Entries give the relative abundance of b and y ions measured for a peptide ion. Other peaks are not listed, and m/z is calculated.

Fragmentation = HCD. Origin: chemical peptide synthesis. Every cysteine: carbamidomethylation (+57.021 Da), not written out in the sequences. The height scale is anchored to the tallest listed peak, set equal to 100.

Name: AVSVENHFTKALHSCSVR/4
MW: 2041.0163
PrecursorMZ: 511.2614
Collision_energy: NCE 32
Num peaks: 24
171.11 18 b2
175.12 6 y1
258.14 3 b3
261.13 1 y4++
373.17 8 y6++
429.72 3 y7++
465.23 3 y8++
481.58 4 y12+++
519.60 6 y13+++
521.25 3 y4
561.28 1 b15+++
562.61 13 y14+++
579.81 5 y10++
595.63 9 y15+++
608.28 12 y5
624.64 100 y16+++
653.34 9 y11++
657.67 5 y17+++
721.87 5 y12++
745.34 8 y6
778.89 4 y13++
843.41 8 y14++
858.43 3 y7
929.46 2 y8

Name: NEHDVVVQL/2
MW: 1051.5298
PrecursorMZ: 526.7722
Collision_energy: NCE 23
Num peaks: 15
132.10 13 y1
244.09 1 b2
260.16 32 y2
347.66 6 b6++
359.23 10 y3
381.15 2 b3
397.20 21 b7++
458.30 1 y4
461.22 22 b8++
496.18 4 b4
595.25 20 b5
694.32 100 b6
793.38 79 b7
809.45 1 y7
921.44 20 b8

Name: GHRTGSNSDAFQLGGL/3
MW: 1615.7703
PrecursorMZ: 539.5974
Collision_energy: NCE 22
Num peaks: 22
132.10 21 y1
189.12 26 y2
195.09 1 b2
246.14 18 y3
351.19 1 b3
359.23 11 y4
399.19 1 b8++
456.70 4 b9++
487.29 1 y5
492.22 18 b10++
565.75 24 b11++
629.78 100 b12++
686.32 49 b13++
710.33 1 b7
714.83 43 b14++
743.35 42 b15++
780.38 3 y15++
797.36 1 b8
912.39 1 b9
983.43 4 b10
1130.50 4 b11
1258.56 1 b12

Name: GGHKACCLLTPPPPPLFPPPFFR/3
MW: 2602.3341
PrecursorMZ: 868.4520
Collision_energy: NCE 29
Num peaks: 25
175.12 13 y1
252.11 5 b3
380.71 5 y6++
559.31 8 y9++
598.29 15 b11++
607.84 49 y10++
646.82 11 b12++
656.37 100 y11++
663.36 8 y5
695.34 10 b13++
704.89 61 y12++
743.87 6 b14++
753.42 99 y13++
760.41 41 y6
884.39 9 b8
907.48 11 y7
997.47 12 b9
1098.52 55 b10
1117.62 30 y9
1141.58 5 b21++
1195.57 5 b11
1214.67 36 y10
1311.72 47 y11
1408.78 19 y12
1505.83 7 y13

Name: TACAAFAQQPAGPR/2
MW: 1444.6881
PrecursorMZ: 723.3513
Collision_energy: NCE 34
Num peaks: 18
173.09 17 b2
175.12 15 y1
272.17 9 y2
329.19 8 y3
333.12 24 b3
400.23 4 y4
404.16 13 b4
475.20 12 b5
497.28 64 y5
622.27 4 b6
625.34 26 y6
637.31 4 y12++
753.40 37 y7
824.44 87 y8
971.51 100 y9
1042.54 60 y10
1113.58 42 y11
1273.61 9 y12

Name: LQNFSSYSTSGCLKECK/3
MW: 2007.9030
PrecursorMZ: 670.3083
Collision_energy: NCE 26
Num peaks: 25
147.11 6 y1
242.15 29 b2
307.14 6 y2
356.19 6 b3
436.19 3 y3
491.23 2 y8++
503.26 3 b4
541.75 3 y9++
564.28 3 y4
585.27 6 y10++
590.29 1 b5
666.80 8 y11++
710.32 14 y12++
753.83 36 y13++
827.37 22 y14++
837.40 2 y6
884.39 100 y15++
894.42 5 y7
948.42 5 y16++
981.45 6 y8
1082.50 4 y9
1169.53 7 y10
1332.59 3 y11
1419.62 3 y12
1506.66 4 y13

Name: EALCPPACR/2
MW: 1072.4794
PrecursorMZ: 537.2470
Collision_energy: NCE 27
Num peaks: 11
175.12 2 y1
201.09 13 b2
300.65 20 y5++
314.17 9 b3
380.67 12 y6++
437.21 1 y7++
474.20 4 b4
503.24 8 y4
600.29 100 y5
760.32 20 y6
873.41 5 y7

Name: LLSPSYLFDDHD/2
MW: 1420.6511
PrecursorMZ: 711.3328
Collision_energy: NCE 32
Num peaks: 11
227.18 100 b2
314.21 18 b3
386.13 12 y3
501.16 18 y4
554.73 55 y9++
648.23 27 y5
761.31 33 y6
924.37 24 y7
1011.41 34 y8
1108.46 49 y9
1195.49 48 y10

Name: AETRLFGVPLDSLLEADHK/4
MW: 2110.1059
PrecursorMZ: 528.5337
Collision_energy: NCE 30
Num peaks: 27
142.59 1 y2++
147.11 12 y1
201.09 14 b2
229.62 2 b4++
284.17 46 y2
300.14 2 y5++
356.68 7 y6++
388.21 4 b7++
399.20 10 y3
437.74 3 b8++
458.24 10 b4
470.24 26 y4
486.27 2 b9++
514.26 6 y9++
570.80 8 y10++
571.32 13 b5
599.28 51 y5
619.32 64 y11++
697.37 2 y13++
712.36 43 y6
718.39 7 b6
775.41 100 b7
825.45 10 y7
874.48 45 b8
912.48 16 y8
914.48 3 b17++
1027.51 37 y9

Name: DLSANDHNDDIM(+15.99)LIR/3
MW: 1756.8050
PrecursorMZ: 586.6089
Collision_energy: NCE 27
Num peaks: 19
175.12 2 y1
229.12 14 b2
288.20 2 y2
316.15 2 b3
331.21 1 y5++
401.29 3 y3
548.32 5 y4
571.78 3 y9++
629.30 2 y10++
661.41 3 y5
686.32 9 y11++
721.84 16 y12++
765.35 100 y13++
776.43 2 y6
891.46 2 y7
982.39 1 b9
1005.50 3 y8
1097.41 2 b10
1142.56 1 y9

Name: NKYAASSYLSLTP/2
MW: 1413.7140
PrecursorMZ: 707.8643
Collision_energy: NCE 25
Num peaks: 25
116.07 100 y1
217.12 73 y2
243.15 13 b2
330.20 2 y3
406.21 7 b3
417.23 2 y4
443.21 3 b8++
477.25 11 b4
499.75 8 b9++
530.32 1 y5
543.27 17 b10++
548.28 13 b5
599.81 10 b11++
635.31 7 b6
650.33 69 b12++
650.84 35 y12++
693.38 1 y6
722.35 5 b7
885.41 9 b8
938.48 1 y9
998.49 16 b9
1085.53 16 b10
1198.61 25 b11
1299.66 37 b12
1300.68 18 y12

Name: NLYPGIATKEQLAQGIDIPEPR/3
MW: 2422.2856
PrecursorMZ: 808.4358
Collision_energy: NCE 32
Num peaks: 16
175.12 22 y1
228.13 93 b2
272.17 73 y2
391.20 97 b3
498.27 72 y4
611.35 100 y5
726.38 30 y6
839.46 9 y7
896.48 51 y8
968.53 8 y18++
1017.05 24 y19++
1024.54 26 y9
1095.58 47 y10
1208.66 17 y11
1465.76 15 y13
1593.86 9 y14